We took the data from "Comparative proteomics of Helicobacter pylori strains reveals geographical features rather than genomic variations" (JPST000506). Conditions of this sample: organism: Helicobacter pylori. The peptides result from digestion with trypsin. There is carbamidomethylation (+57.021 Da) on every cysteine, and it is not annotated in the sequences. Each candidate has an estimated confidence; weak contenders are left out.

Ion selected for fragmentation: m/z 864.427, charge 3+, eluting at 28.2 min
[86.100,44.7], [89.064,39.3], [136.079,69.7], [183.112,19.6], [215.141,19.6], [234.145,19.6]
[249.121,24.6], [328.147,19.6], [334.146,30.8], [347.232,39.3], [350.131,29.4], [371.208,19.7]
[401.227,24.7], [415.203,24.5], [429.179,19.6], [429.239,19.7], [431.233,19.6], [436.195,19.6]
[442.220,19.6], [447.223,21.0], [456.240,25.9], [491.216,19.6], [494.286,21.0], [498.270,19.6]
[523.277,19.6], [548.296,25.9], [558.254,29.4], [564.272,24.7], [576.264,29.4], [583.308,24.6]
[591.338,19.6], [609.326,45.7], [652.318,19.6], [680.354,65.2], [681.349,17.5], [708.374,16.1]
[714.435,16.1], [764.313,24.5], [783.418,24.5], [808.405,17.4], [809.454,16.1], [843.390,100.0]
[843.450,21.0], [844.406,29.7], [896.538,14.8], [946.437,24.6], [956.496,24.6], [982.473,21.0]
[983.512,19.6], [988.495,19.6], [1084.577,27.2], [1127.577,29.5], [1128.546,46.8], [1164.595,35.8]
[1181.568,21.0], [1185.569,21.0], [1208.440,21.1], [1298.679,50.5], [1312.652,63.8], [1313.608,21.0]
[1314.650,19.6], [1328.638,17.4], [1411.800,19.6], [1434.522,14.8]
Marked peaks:
- 234.145: y2
- 347.232: y3
- 609.326: y5
- 680.354: y6
- 956.496: y8
- 1127.577: y10
- 1312.652: y12
- 431.233: b4
- 447.223: internal-ADFL
- 491.216: internal-YPTE
- 576.264: internal-PTETF
- 136.079: imm Y
Peptide: GIYPTETFVTAVGQGNIYADFLSK
Conf.: high, 90%
Alternative assignments: none in contention
PTMs: none; Share of listed intensity explained: 26%; Cleavages seen: 8 of 23; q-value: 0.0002; Observed mass: 2590.259 Da; Residues whose order the peaks leave open: G1-P4, T5-V12, G13-Q14, G15-N16, I17-Y18, D20-F21, S23-K24